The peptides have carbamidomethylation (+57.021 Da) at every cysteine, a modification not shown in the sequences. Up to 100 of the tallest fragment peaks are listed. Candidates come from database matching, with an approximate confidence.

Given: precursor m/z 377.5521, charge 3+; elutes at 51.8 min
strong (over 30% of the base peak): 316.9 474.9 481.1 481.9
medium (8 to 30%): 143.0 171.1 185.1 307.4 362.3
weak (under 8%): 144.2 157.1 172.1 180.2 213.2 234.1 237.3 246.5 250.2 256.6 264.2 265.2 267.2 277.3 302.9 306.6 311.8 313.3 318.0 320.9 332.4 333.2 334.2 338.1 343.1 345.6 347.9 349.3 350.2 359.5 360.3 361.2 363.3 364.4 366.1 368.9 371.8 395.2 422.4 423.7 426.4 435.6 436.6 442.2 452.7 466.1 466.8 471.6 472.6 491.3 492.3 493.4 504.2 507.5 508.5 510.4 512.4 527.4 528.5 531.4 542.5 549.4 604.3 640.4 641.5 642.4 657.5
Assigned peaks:
362.3  y4
491.3  y5 +E
481.1  y9++
171.1  b2 +GI
527.4  b5 +DKI
640.4  b6 +I
143.0  a2
Leading candidate: GIDKIIEGASK (confident)
Modified residues: none
Formula: C49H87N13O17
Theoretical neutral mass: 1129.6343 Da
Matched intensity: 28%
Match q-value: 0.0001
Source protein: DUF4393 domain-containing protein (NWMN_0274, A0A0H3KFS4)
Observed mass: 1129.634 Da

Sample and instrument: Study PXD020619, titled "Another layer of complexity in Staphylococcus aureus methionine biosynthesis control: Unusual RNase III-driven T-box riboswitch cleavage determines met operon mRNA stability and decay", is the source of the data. Sampled organism(s): Staphylococcus aureus subsp. aureus str. Newman. Experimental condition: strain: Newman; material: cells; medium: chemically defined medium without methionine; treatment: methionine addition after methionine deprivation; dose: 10 mM methionine; time: 240 min after methionine addition; method: Orbitrap Elite, label-free. Enzymatic digestion was performed using trypsin. How were the ions fragmented? By CID. Fragment tolerance: 0.5 m/z.